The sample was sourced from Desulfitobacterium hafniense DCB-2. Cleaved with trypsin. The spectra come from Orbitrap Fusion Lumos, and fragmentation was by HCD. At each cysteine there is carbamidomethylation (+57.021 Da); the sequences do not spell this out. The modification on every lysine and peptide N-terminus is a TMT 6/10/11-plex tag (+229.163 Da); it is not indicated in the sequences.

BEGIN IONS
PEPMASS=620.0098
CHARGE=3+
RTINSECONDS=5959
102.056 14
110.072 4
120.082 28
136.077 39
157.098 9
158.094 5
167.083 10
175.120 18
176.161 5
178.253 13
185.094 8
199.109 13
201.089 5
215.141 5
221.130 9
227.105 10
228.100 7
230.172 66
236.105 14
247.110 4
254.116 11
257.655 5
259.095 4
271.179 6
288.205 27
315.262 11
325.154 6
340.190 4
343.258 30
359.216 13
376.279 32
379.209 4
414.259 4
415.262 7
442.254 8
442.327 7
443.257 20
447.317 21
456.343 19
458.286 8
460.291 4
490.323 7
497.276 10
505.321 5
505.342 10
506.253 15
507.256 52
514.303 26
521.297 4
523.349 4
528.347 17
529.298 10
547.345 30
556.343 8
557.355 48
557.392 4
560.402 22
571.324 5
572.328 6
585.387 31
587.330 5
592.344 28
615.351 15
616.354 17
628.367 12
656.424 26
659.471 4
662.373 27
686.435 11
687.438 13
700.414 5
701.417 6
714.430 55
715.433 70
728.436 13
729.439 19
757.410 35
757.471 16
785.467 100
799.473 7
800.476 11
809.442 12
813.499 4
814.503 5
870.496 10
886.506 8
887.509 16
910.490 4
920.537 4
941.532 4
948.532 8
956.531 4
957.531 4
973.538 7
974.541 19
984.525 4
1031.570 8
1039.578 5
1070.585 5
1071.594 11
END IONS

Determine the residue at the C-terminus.
That is lysine (K).

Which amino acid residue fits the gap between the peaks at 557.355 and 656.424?
For a gap of 99.069, the match is valine (V), with residue mass 99.068.

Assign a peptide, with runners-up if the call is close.
LVDVEYTFDGNK, 99%

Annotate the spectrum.
785.467 b5
230.172 cleaved tag
557.355 b3
136.077 immonium Y
376.279 y1
343.258 b1
547.345 y3
120.082 immonium F
662.373 y4
656.424 b4
757.471 a5
102.056 immonium E
809.442 y5
315.262 a1
948.532 b6
1031.570 b7-H2O
490.323 y2
442.327 b2
910.490 y6
920.537 a6
Another precursor seems to contribute: LLEEAPSSALTPELR/3 at m/z 619.02, with y1 175.120, y2 288.205, b2 456.343, y4 514.303, b3 585.387, y5 615.351, b4 714.430, y6 728.436, y7 799.473, y8 886.506, y9 973.538